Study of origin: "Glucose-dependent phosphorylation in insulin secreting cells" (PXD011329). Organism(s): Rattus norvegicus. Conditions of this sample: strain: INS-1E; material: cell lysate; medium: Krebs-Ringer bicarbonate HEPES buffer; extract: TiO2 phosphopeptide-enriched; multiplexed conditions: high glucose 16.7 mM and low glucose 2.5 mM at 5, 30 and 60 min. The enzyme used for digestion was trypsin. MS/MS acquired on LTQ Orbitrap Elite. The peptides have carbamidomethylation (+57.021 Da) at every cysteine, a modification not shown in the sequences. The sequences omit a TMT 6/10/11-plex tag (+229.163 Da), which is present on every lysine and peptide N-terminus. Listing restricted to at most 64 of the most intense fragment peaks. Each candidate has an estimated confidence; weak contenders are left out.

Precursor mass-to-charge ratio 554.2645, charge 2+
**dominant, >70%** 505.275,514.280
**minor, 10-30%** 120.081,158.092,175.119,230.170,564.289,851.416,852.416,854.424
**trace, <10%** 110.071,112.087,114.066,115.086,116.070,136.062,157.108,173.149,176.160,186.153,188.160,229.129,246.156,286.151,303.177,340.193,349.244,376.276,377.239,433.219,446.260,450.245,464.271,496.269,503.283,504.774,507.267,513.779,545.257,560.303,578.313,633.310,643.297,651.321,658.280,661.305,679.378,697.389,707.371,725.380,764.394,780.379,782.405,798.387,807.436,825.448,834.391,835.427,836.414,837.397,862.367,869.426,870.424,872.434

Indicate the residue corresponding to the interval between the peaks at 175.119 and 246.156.
Delta = 71.037; match: alanine (A) (residue mass 71.037).

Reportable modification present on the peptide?
Yes. On the peptide: phosphorylation on S2.

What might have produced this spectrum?
FS(ph)GGFGAR
Match confidence: 99%

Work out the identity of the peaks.
immonium R-NH3 112.087; immonium F 120.081; y1-H2O+ 157.108; y1-NH3+ 158.092; y1+ 175.119; y2-NH3+ 229.129; tag ion 230.170; y2+ 246.156; y3-NH3+ 286.151; y3+ 303.177; a1+ 349.244; b1+ 377.239; y4-NH3+ 433.219; b2-H3PO4+ 446.260; y4+ 450.245; b3-H3PO4+ 503.283; parent-H3PO4++ 505.275; y5+ 507.267; parent-H2O++ 545.257; b4-H3PO4+ 560.303; y6+ 564.289; y7-H3PO4+ 633.310; b4+ 658.280; b5-H3PO4+ 707.371; b6-H3PO4+ 764.394; b7-H3PO4+ 835.427; b6+ 862.367

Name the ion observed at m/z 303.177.
That's y3+ at m/z 303.177, in other words the last 3 residues (GAR), charge 1+.

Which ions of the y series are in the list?
y1, y2, y3, y4, y5 and y6.